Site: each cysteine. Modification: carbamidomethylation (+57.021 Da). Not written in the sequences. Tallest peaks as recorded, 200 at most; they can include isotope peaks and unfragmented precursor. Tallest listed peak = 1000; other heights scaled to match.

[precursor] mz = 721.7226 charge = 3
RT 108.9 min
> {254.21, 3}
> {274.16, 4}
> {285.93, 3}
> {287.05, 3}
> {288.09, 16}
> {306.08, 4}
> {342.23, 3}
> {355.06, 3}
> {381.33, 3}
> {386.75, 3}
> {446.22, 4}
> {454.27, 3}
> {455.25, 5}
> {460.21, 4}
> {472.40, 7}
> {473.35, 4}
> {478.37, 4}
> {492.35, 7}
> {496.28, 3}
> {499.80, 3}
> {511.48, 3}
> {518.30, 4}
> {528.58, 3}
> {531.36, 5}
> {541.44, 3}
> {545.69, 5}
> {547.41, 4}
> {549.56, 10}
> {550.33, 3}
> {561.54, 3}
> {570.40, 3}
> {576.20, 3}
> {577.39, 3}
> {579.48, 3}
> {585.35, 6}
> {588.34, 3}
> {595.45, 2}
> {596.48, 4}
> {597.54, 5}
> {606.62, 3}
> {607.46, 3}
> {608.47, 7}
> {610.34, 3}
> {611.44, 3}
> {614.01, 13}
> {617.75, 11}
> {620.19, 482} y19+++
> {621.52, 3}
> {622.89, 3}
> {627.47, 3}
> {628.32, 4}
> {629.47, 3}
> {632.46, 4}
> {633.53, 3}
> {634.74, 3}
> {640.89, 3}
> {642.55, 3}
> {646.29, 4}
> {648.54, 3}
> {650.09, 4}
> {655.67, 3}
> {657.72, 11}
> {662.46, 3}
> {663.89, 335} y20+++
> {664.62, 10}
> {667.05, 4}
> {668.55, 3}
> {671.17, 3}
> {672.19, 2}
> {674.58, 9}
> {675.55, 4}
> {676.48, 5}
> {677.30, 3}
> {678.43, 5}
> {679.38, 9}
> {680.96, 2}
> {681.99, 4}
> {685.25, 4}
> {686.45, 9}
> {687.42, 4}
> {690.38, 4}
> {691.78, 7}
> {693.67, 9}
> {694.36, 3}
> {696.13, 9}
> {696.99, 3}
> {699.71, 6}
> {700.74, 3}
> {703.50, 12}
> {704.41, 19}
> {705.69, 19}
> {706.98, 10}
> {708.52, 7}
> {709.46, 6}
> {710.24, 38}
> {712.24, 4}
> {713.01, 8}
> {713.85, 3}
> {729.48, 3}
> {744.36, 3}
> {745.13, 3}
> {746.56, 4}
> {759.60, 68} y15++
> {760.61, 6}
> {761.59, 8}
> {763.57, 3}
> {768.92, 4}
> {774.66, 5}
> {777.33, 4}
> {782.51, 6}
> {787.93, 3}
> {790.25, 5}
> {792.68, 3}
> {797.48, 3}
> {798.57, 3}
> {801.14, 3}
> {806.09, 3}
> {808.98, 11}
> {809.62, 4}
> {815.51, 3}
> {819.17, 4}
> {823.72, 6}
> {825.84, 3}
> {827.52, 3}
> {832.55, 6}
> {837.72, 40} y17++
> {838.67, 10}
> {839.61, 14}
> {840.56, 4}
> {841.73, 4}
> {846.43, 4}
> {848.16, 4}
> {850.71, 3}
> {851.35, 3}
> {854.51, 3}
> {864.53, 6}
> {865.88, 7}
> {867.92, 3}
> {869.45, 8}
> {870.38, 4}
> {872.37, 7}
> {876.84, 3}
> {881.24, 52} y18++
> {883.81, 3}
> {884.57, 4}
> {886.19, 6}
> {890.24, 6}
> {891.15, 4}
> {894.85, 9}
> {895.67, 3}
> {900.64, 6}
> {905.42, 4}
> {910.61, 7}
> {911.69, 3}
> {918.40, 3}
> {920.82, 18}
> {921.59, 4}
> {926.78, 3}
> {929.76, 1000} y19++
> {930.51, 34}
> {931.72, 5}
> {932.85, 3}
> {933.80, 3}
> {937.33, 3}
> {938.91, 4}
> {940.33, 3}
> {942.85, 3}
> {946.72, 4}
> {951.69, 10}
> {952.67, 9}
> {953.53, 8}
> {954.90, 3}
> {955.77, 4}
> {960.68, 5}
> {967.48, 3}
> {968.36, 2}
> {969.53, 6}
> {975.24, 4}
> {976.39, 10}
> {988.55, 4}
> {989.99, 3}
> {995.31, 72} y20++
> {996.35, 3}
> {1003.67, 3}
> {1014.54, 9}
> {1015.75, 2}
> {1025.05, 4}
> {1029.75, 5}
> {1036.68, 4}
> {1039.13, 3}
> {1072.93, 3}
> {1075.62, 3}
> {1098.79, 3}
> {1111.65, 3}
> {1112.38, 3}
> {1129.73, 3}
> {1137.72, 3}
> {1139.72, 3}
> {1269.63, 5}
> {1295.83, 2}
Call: SSMPSGVGILGYAVDKGVALNK, strong, 90%
Mods: none; Matched intensity: 67%; Bond coverage: 5 of 21; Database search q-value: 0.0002; Protein: Formimidoylglutamase (hutG, A6QJH5); Taxon: Staphylococcus aureus; Order not shown by the fragments: G6-V7, G8-K22

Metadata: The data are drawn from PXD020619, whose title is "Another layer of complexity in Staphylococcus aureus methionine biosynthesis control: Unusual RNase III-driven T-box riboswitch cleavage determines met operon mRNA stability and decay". The biological material was derived from Staphylococcus aureus subsp. aureus str. Newman. Proteins were digested with trypsin. Precursors were fragmented using CID. Fragment m/z values are accurate only to about 0.5.